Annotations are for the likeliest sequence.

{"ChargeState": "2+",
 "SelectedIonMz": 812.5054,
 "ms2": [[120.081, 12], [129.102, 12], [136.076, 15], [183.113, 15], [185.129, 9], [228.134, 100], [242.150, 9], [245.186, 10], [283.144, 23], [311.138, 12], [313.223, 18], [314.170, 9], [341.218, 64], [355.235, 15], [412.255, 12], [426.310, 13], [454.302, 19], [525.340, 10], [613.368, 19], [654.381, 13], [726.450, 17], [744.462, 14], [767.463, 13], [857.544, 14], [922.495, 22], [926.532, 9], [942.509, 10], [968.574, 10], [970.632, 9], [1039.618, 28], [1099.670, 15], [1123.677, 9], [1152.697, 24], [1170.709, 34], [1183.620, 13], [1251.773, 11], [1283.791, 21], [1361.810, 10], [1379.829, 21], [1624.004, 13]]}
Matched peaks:
245.19  y2+
744.46  y6+
857.54  y7+
970.63  y8+
1099.67  y9+
1170.71  y10+
1283.79  y11+
228.13  b3+
341.22  b4+
454.30  b5+
525.34  b6+
654.38  b7+
767.46  b8+
1123.68  b11+
1251.77  b12+
1379.83  b13+
355.24  y3-H2O+
726.45  y6-H2O+
1152.70  y10-H2O+
1361.81  b13-H2O+
313.22  a4+
426.31  a5+
1624.00  p+
185.13  internal-LA
242.15  internal-QI
314.17  internal-LAE
Leading candidate: GAVLLAELLKDKQIL (prob. 99%)
Elemental formula: C75H134N18O21
Calculated monoisotopic mass: 1622.9971 Da
Bonds covered: 10 of 14
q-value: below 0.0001
Protein: aspartate-semialdehyde dehydrogenase (asd, A0A060HJF8)
Protein positions: 344-358
Taxon: Nitrososphaera viennensis
Residues whose order the peaks leave open: G1-V3, K10-D11

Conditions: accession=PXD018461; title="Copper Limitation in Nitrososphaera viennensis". Taxon: Nitrososphaera viennensis EN76. Experimental condition: strain: EN76; material: cells; treatment: copper limitation (TETA chelator); time: 13 days; extract: TRIzol protein extract. Proteolysis: trypsin. The instrument used was Q Exactive Plus. The software merged each recognised isotope cluster into one peak at charge 1.